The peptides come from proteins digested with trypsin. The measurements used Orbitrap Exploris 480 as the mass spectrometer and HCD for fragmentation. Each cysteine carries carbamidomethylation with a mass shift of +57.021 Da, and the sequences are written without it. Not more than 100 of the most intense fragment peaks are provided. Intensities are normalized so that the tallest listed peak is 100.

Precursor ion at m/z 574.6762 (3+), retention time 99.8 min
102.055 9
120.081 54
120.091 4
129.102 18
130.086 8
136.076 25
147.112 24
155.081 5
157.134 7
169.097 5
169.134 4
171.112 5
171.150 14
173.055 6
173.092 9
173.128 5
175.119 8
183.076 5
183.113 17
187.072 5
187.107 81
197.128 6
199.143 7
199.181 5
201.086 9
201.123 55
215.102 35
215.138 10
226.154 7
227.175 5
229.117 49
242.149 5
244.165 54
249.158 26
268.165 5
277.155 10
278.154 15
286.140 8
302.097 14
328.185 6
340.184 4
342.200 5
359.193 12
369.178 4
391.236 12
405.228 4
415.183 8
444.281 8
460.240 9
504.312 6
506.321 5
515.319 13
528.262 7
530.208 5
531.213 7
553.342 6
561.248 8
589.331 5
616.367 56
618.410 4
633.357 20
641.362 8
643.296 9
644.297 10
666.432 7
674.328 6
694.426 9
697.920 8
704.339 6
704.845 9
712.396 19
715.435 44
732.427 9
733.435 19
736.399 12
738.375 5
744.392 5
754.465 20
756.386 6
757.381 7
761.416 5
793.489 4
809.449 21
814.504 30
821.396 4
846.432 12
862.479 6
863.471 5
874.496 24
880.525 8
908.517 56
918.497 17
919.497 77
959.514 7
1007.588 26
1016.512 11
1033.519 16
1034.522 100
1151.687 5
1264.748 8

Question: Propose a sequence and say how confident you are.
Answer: DVIIRDPVVVTASLPK, probability 99%

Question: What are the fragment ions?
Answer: {"129.102": "y1-H2O+", "130.086": "y1-NH3+", "147.112": "y1+", "187.107": "a2+", "215.102": "b2+", "226.154": "y2-H2O+", "244.165": "y2+", "249.158": "y5-H2O++", "328.185": "b3+", "359.193": "VTAS internal", "405.228": "b7++", "444.281": "y4+", "515.319": "y5+", "616.367": "y6+", "697.920": "y13++", "712.396": "b6+", "715.435": "y7+", "754.465": "y14++", "809.449": "b7+", "814.504": "y8+", "880.525": "a8+", "908.517": "b8+", "1007.588": "b9+"}
Probable second peptide in the scan: IDGEDLLIMK [z=2] - b2+ 229.117, y2+ 278.154, b3+ 286.140, y3+ 391.236, b4+ 415.183, b5+ 530.208, b6+ 643.296, y6+ 732.427, y8+ 918.497, y9+ 1033.519